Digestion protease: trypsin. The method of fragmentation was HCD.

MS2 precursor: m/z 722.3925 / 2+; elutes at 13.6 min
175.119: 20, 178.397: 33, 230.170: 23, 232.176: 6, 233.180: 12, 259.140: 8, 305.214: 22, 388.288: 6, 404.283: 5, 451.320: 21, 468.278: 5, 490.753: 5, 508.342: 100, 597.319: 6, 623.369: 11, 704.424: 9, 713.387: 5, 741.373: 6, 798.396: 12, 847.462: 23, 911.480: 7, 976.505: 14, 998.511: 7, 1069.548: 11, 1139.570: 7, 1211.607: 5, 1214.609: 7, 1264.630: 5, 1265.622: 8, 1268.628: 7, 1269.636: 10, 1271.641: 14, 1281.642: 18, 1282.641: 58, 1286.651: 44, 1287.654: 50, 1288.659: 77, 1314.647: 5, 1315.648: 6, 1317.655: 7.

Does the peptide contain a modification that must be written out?
Yep: a TMTpro tag on the N-terminus.

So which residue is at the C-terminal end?
The residue is arginine (R).

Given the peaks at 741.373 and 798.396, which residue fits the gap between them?
The gap is 57.023, which matches glycine (G), residue mass 57.021.

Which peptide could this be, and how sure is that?
(+304.21)-YEGSGLSAVTR (99%)

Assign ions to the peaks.
175.119: y1
847.462: y9
976.505: y10
468.278: b1
597.319: b2
741.373: b4
798.396: b5
911.480: b6
998.511: b7
1069.548: b8
259.140: y2-NH3
713.387: precursor-H2O(2+)
305.214: intact tag

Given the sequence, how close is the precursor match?
We calculate m/z 722.3918, so the error is +1.0 ppm.